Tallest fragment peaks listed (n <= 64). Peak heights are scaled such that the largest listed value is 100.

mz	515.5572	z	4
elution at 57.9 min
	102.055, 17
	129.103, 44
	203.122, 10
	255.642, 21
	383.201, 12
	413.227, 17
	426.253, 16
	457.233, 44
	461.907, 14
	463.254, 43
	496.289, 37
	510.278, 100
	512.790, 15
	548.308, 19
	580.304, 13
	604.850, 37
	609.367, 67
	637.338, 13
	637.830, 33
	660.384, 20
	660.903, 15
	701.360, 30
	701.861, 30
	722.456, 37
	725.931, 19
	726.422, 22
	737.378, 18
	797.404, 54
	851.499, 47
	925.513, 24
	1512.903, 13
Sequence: RPELLLELAVKGMVPHTR, 90%
PTMs: none
Intensity explained: 65%
Bonds covered: 12 of 17
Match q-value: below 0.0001
Species: Akkermansia muciniphila
Precursor neutral mass: 2058.200 Da
What each peak is:
	102.055, 17 "immonium E"
	129.103, 44 "?"
	203.122, 10 "?"
	255.642, 21 "y4++"
	383.201, 12 "b3"
	413.227, 17 "y3"
	426.253, 16 "b7++"
	457.233, 44 "?"
	461.907, 14 "?"
	463.254, 43 "y8++"
	496.289, 37 "b4"
	510.278, 100 "y4"
	512.790, 15 "y9++"
	548.308, 19 "y10++"
	580.304, 13 "?"
	604.850, 37 "y11++"
	609.367, 67 "b5"
	637.338, 13 "?"
	637.830, 33 "?"
	660.384, 20 "?"
	660.903, 15 "?"
	701.360, 30 "?"
	701.861, 30 "?"
	722.456, 37 "b6"
	725.931, 19 "b13++"
	726.422, 22 "?"
	737.378, 18 "?"
	797.404, 54 "y7"
	851.499, 47 "b7"
	925.513, 24 "y8"
	1512.903, 13 "?"

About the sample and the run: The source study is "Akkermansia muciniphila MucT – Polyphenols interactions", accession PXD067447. Species: Akkermansia muciniphila ATCC BAA-835. Recorded for this sample: strain: MucT (ATCC BAA-835); material: cells; medium: basal medium; treatment: vehicle control; time: 21 h. Protease: trypsin. Mass spectrometer Orbitrap Exploris 480, fragmentation HCD.